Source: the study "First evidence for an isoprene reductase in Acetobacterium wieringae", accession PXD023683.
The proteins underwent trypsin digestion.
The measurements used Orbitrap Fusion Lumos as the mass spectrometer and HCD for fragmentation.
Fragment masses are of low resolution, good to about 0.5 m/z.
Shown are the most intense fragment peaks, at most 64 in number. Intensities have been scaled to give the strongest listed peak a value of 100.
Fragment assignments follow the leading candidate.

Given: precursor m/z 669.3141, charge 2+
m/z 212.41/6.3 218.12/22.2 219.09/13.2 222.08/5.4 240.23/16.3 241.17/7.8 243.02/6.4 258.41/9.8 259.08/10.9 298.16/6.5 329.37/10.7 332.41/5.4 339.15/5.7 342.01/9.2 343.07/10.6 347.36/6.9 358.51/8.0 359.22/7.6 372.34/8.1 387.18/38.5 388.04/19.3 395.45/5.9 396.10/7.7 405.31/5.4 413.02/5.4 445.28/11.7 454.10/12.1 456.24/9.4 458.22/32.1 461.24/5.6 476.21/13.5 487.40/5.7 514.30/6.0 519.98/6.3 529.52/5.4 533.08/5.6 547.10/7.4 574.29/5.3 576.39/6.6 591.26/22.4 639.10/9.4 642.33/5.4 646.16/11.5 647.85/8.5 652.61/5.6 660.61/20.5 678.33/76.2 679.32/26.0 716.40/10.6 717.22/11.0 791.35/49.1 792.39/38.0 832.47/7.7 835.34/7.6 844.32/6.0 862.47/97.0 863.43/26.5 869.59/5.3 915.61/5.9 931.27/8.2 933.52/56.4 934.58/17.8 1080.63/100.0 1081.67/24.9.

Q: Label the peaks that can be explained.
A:
m/z 218.12: y2
m/z 347.36: y3
m/z 591.26: y5
m/z 678.33: y6
m/z 791.35: y7
m/z 862.47: y8
m/z 933.52: y9
m/z 1080.63: y10
m/z 405.31: b3
m/z 574.29: y5-NH3
m/z 915.61: y9-H2O
m/z 240.23: b2-H2O
m/z 387.18: b3-H2O
m/z 642.33: b6-H2O
m/z 476.21: b4 or y4
m/z 660.61: precursor-H2O(2+)
m/z 679.32: y6 13C
m/z 863.43: y8 13C
m/z 934.58: y9 13C
m/z 1081.67: y10 13C

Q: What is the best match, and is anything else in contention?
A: EQFAALSDEEAK
Assignment confidence: 99%